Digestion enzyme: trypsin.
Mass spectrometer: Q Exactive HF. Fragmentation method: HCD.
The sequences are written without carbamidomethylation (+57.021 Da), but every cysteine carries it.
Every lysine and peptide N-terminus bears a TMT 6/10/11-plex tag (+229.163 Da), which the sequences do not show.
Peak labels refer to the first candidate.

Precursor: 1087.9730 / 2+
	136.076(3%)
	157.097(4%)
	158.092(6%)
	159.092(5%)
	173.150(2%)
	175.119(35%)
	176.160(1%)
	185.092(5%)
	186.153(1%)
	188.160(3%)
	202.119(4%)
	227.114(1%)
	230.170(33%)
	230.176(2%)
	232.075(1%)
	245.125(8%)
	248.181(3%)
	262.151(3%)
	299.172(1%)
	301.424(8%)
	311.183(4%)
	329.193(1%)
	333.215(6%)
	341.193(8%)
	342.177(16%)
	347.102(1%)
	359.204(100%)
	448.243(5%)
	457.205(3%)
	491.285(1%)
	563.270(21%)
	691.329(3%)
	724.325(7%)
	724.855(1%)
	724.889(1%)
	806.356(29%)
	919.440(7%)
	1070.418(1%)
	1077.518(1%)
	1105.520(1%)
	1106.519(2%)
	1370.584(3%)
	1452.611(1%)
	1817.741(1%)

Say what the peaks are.
y1 +R 175.12, y2 +S 262.15, y3 +P 359.20, y6 +SYD 724.33, y9 +CAD 1070.42, b2 +MS 448.24, b3 +D 563.27, b4 +Q 691.33, b5 +D 806.36, b6 +L 919.44, b7 +W 1105.52, y1-NH3 158.09, y2-NH3 245.13, y3-H2O 341.19, y3-NH3 342.18, y4-NH3 457.21, a1 333.22, a7 1077.52, internal PS-CO 157.10, internal PS 185.09, internal CA 232.08, internal CAD 347.10, imm Y 136.08, imm W 159.09, intact tag 230.17

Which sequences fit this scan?
1) MSDQDLWCADSYDPSR: 99%